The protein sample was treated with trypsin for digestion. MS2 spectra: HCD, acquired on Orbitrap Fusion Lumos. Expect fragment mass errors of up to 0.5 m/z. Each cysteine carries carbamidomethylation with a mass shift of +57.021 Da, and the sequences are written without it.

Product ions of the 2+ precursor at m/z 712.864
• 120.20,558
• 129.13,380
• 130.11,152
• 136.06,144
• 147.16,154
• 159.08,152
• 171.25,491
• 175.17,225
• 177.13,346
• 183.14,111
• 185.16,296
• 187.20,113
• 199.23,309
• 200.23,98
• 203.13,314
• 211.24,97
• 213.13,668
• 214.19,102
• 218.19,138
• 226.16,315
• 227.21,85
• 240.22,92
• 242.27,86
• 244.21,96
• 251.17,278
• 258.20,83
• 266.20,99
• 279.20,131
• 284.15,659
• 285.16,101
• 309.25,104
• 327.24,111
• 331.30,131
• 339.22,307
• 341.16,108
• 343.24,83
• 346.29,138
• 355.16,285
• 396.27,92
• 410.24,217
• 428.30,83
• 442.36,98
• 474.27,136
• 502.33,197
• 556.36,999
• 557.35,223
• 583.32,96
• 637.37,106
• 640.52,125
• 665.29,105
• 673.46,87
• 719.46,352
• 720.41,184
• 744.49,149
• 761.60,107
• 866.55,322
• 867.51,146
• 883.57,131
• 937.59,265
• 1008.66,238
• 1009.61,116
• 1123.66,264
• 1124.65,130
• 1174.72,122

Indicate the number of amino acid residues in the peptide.
Length: 13 residues.

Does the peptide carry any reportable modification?
No modifications to list.

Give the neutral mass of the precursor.
Subtract 1.00728 from the m/z and multiply the result by 2: 1423.713 Da.

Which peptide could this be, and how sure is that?
GFPDAAFYPQLAK (very strong, 99%)

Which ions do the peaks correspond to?
F immonium = 120.20, y1-H2O = 129.13, Y immonium = 136.06, y1 = 147.16, a2 = 177.13, b2-H2O = 187.20, y2 = 218.19, b3-H2O = 284.15, y3 = 331.30, y4-NH3 = 442.36, y5 = 556.36, y5 isotope = 557.35, y6 = 719.46, y6 isotope = 720.41, y7 = 866.55, y7 isotope = 867.51, y8 = 937.59, y9 = 1008.66, y9 isotope = 1009.61, y10 = 1123.66, y10 isotope = 1124.65

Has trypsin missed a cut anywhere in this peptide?
No.

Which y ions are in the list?
y1, y2, y3, y5, y6, y7, y8, y9 and y10.

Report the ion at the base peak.
m/z 556.36 is y5: the last 5 residues (PQLAK), charge 1+.

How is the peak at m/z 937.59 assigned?
You are looking at y8 at m/z 937.59, which corresponds to the last 8 residues (AFYPQLAK), charge 1+.